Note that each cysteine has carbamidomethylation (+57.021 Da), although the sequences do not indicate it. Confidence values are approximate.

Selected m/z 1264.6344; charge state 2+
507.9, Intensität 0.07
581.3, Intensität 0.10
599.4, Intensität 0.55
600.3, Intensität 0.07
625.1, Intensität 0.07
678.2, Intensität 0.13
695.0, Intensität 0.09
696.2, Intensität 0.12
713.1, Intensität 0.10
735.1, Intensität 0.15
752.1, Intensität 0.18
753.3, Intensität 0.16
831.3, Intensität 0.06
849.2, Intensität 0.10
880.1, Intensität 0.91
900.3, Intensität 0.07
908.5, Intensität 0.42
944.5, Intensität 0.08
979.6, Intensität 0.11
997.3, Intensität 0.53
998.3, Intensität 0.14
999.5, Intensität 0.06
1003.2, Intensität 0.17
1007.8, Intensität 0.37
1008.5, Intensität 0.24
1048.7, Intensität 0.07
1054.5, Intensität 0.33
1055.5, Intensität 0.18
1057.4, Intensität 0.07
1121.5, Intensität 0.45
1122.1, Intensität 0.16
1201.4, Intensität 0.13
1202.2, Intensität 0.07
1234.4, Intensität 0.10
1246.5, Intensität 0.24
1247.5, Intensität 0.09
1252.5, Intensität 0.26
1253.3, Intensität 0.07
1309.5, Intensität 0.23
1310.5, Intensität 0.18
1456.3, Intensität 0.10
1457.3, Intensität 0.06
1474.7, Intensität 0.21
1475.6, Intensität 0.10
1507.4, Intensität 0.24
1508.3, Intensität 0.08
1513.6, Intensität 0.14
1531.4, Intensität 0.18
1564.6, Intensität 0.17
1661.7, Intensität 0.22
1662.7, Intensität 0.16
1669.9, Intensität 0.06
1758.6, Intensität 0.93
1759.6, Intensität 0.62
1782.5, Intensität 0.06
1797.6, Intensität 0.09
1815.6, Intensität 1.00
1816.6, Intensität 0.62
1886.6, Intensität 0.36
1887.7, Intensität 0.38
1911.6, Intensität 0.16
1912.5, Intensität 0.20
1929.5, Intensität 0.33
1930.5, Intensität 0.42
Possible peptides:
1) GNDGAVGAAGPPGPTGPTGPPGFPGAVGAK 99%
Molecular formula: C111H170N32O36; Monoisotopic mass: 2527.2455 Da; Bond coverage: 17 of 29; Protein's organism: Mus musculus; Neutral mass: 2527.254 Da
Interpreted peaks: 599.4 [y7] | 600.3 [y7 M+1] | 625.1 [b8-NH3] | 695.0 [b9-H2O] | 696.2 [b9-NH3] | 713.1 [b9] | 752.1 [b10-H2O] | 831.3 [y19(2+)] | 849.2 [b11-H2O] | 880.1 [y20(2+)] | 900.3 [y10] | 908.5 [y21(2+)] | 979.6 [y23(2+)] | 997.3 [y11] | 998.3 [y11 M+1] | 1003.2 [b13-H2O] | 1007.8 [y24(2+)] | 1054.5 [y12] | 1055.5 [y12 M+1] | 1057.4 [y25(2+)] | 1121.5 [y27(2+)] | 1201.4 [b15-H2O] | 1234.4 [y14-H2O] | 1252.5 [y14] | 1309.5 [y15] | 1310.5 [y15 M+1] | 1474.7 [b18] | 1475.6 [b18 M+1] | 1507.4 [y17] | 1508.3 [y17 M+1] | 1513.6 [b19-H2O] | 1531.4 [b19] | 1564.6 [y18] | 1661.7 [y19] | 1662.7 [y19 M+1] | 1758.6 [y20] | 1759.6 [y20 M+1] | 1782.5 [b22] | 1815.6 [y21] | 1816.6 [y21 M+1] | 1886.6 [y22] | 1887.7 [y22 M+1] | 1911.6 [b23-H2O] | 1912.5 [b23-H2O M+1] | 1929.5 [b23] | 1930.5 [b23 M+1]

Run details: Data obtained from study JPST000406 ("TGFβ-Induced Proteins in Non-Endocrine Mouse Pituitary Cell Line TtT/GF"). Sampled organism(s): Mus musculus. Conditions of this sample: strain: TtT/GF; material: cultured cells; silac mix: vehicle (light) and SB431542 TGFβ receptor I inhibitor (heavy); fraction: fraction 15. The protein sample was treated with trypsin for digestion. Run on LTQ Orbitrap. Expect fragment mass errors of up to 0.5 m/z.